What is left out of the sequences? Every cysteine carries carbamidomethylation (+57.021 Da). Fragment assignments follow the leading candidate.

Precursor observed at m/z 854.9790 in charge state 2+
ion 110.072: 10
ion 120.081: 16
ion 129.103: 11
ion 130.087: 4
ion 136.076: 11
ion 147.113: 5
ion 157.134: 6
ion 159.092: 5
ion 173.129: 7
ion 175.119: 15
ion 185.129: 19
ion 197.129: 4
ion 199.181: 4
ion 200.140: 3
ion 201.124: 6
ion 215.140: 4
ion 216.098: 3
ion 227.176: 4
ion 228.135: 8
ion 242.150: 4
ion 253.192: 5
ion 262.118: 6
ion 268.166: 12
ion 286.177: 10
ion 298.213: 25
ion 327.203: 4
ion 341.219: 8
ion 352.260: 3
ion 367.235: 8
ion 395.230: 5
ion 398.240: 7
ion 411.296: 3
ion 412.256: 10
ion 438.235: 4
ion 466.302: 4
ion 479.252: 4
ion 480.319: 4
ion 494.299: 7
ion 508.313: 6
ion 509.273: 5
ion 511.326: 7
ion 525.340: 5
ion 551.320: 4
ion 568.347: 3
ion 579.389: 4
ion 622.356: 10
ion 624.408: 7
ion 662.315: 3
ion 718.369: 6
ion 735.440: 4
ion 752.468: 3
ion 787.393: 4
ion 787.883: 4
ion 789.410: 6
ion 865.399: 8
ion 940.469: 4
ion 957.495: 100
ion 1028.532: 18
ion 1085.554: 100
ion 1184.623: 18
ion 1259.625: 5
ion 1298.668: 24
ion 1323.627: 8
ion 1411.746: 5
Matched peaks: a2 at 157.134 | y1 at 175.119 | b2 at 185.129 | internal IL-CO at 199.181 | internal LN-CO at 200.140 | internal IL at 227.176 | internal LN at 228.135 | internal AAV at 242.150 | b3 at 298.213 | internal LNV at 327.203 | internal ILN at 341.219 | b4 at 411.296 | internal AILN at 412.256 | y10++ at 479.252 | b5-NH3 at 508.313 | b5 at 525.340 | b6 at 624.408 | y7 at 718.369 | b8-NH3 at 735.440 | b8 at 752.468 | y8 at 789.410 | y10-NH3 at 940.469 | y10 at 957.495 | y11 at 1028.532 | y12 at 1085.554 | y13 at 1184.623 | y14 at 1298.668 | y15 at 1411.746
First choice: LAILNVGAPAAGMNAAVR
Posterior probability: 0.99
Modifications: none
Calculated monoisotopic mass: 1707.9454 Da
Precursor mass error: -1.1 ppm
Bonds covered: 10 of 17
Source protein: ATP-dependent 6-phosphofructokinase, liver type (PFKL, P17858)
Residues: 402-419
Neutral mass: 1707.943 Da
Order not fixed by the main ion series: L1-A2, P9-A10, G12-V17

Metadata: The sample originates from Homo sapiens. Conditions of this sample: material: kidney tissue; method: LC-MS/MS, Q Exactive HF. Fragmentation mode: HCD.